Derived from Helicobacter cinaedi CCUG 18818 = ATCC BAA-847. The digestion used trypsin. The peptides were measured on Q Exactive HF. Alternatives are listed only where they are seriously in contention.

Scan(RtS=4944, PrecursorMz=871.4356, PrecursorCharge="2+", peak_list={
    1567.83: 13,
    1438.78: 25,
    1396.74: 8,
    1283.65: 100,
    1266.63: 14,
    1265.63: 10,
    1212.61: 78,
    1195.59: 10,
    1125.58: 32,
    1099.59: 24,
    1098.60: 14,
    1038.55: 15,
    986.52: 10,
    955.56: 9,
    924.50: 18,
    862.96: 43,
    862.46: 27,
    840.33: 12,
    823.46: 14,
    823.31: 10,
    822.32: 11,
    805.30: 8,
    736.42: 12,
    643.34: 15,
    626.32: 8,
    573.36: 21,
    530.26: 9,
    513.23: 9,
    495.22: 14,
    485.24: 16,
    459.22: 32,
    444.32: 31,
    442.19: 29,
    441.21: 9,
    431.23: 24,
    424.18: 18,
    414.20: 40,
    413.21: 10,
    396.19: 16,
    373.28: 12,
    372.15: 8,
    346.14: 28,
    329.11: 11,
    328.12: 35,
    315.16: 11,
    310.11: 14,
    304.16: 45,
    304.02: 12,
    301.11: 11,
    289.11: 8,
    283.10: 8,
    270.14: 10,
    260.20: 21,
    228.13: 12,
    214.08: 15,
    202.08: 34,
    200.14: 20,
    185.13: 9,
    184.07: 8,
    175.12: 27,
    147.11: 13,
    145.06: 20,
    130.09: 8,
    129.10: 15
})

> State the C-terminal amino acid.
Lysine, symbol K.

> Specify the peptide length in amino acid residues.
It contains 17 residues.

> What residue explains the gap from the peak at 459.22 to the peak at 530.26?
The difference is 71.04, which corresponds to alanine (A), residue mass 71.04.

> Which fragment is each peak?
147.11 y1 +K
260.20 y2 +L
373.28 y3 +L
444.32 y4 +A
573.36 y5 +E
736.42 y6 +Y
823.46 y7 +S
924.50 y8 +T
1038.55 y9 +N
1125.58 y10 +S
1212.61 y11 +S
1283.65 y12 +A
1396.74 y13 +I
145.06 b2 +GS
346.14 b4 +SN
459.22 b5 +I
530.26 b6 +A
129.10 y1-H2O
130.09 y1-NH3
1195.59 y11-NH3
1265.63 y12-H2O
1266.63 y12-NH3
214.08 b3-H2O
328.12 b4-H2O
329.11 b4-NH3
441.21 b5-H2O
442.19 b5-NH3
513.23 b6-NH3
431.23 a5
184.07 int. SN-H2O
185.13 int. IA
200.14 int. NI-CO
202.08 int. SN
228.13 int. NI
289.11 int. SSN
315.16 int. SNI

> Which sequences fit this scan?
{"GSSNIASSNTSYEALLK": "very high, 99%"}